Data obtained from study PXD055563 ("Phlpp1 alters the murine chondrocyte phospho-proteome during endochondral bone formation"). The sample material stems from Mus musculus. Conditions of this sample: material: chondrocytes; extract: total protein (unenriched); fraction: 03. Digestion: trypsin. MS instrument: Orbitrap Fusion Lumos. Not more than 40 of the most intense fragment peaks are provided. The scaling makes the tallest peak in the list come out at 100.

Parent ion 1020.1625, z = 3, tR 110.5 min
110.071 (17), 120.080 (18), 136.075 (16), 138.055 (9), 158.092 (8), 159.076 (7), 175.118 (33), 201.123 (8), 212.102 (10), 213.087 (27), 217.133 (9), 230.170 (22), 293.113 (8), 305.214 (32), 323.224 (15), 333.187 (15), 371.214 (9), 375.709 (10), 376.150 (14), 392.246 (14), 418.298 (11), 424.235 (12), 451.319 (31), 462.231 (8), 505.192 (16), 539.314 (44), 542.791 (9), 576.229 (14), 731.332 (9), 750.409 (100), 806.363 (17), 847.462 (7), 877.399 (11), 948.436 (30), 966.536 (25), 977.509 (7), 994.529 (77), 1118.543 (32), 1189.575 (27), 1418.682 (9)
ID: (+304.21)-SFPNPFPDYEAAASAAGLAAGSAEETGR
ID confidence: 0.99
Lower-ranked matches: none close
Molecular formula: C128[13C]7H201N33[15N]2O46 | Precursor mass error: +0.5 ppm | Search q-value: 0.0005 | Protein match: LanC-like protein 2 (Lancl2, Q9JJK2) | Precursor neutral mass: 3057.466 Da | Residues the ladder does not order: P3-N4, P7-A12, A13-A15, G17-L18, G21-E24, T26-G27
Assigned peaks: b4 at 750.409; b6 at 994.529; b2 at 539.314; y1 at 175.118; y12 at 1118.543; cleaved tag at 305.214; y10 at 948.436; internal PD at 213.087; y13 at 1189.575; a6 at 966.536; imm(F) at 120.080; y8 at 806.363; imm(Y) at 136.075; internal PDYE at 505.192; y3 at 333.187; internal PDYEA at 576.229; internal PDY at 376.150; b1 at 392.246; y9 at 877.399; internal PN at 212.102; y16 at 1418.682; y7-H2O at 731.332; y4 at 462.231; y1-NH3 at 158.092; internal YE at 293.113; b5 at 847.462; internal AS at 159.076; b6-NH3 at 977.509